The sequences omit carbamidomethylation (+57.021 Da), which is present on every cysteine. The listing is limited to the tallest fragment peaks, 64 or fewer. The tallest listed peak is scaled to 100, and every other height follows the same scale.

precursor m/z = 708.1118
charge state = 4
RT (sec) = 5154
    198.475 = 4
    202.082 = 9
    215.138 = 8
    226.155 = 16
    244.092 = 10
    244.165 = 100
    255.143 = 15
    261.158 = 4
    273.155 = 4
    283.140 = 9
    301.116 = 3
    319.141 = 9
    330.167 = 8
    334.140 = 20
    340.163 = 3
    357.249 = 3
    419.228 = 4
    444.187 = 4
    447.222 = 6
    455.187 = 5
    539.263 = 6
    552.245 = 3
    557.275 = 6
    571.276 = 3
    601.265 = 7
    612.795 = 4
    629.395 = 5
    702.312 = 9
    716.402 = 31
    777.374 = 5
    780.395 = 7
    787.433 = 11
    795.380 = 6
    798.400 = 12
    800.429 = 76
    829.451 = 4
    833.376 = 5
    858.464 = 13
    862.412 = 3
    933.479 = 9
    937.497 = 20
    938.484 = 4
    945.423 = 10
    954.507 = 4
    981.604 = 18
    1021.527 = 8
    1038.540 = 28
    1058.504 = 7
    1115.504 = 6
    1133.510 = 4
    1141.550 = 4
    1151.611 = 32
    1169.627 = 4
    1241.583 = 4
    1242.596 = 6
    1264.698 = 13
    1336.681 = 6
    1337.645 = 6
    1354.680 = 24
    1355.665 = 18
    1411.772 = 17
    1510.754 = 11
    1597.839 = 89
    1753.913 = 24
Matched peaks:
202.082,b3
215.138,internal TL
226.155,y2-H2O
244.092,internal DQ
244.165,y2
261.158,internal FI
283.140,b4-H2O
301.116,internal DQG
319.141,internal NGF
330.167,internal TLD
334.140,internal GEF
357.249,y3
419.228,internal GFTL
444.187,internal PNMT
447.222,internal GEFI
455.187,b6-NH3
557.275,internal PNMTI
601.265,b7-H2O
702.312,b8-H2O
800.429,y7
937.497,y8
1021.527,y9-NH3
1038.540,y9
1058.504,b11-H2O
1115.504,b12-H2O
1133.510,b12
1151.611,y10
1264.698,y11
1411.772,y12
1597.839,y14
1753.913,y16
Top hit: GGSVNGFTLDQGVGEFILTHPNMTIPK - 90%
Mods: none; Calculated mass: 2828.4167 Da; Error: +0.5 ppm; Explained intensity: 67%; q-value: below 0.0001; Source protein: Fructose-1,6-bisphosphatase (SMACR_03433, A0A8S8ZIH3); Residues: 192-218; Neutral mass: 2828.418 Da

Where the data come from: This sample is of Sordaria macrospora origin. Recorded for this sample: strain: R19027 (wild type); genotype: wild type; genome: PRJNA391581; material: mycelium; time: 7 days; medium: BMM liquid medium; method: trypsin digestion, pH 8. The digesting enzyme was trypsin.